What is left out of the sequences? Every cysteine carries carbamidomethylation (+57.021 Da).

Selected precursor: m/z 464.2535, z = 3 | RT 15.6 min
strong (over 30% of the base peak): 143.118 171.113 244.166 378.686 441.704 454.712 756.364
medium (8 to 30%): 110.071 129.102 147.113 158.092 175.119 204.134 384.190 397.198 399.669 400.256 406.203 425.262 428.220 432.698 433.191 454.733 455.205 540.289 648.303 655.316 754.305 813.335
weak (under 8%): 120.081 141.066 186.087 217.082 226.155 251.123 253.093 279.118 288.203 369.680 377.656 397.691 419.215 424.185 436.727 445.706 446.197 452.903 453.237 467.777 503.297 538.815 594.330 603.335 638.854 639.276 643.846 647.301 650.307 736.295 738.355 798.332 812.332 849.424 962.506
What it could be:
1) NAEAAHQAQLIPK	0.90
PTMs: none
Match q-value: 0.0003
Protein match: WD repeat- and FYVE domain-containing protein 4 (WDFY4, Q6ZS81)
Position in protein: 1500-1512
Species: Homo sapiens
Neutral mass: 1389.739 Da
Order not shown by the fragments: H6-I11
Fragment assignments: 110.07: imm H | 129.10: y1-H2O | 147.11: y1 | 158.09: a2 | 186.09: b2 | 226.16: y2-H2O | 244.17: y2 | 467.78: y8++ | 503.30: y9++ | 538.82: y10++ | 594.33: y11-H2O++ | 603.34: y11++ | 638.85: y12++

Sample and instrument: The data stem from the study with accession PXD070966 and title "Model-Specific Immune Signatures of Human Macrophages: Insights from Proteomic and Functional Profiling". Source species: Homo sapiens. Sample details: material: PBMC-derived macrophages; treatment: untreated; time: 48 h; medium: RPMI-1640 with 5% human serum and M-CSF. Digestion enzyme: trypsin. The peptide ions were fragmented by HCD; the mass spectrometer was Orbitrap Exploris 480.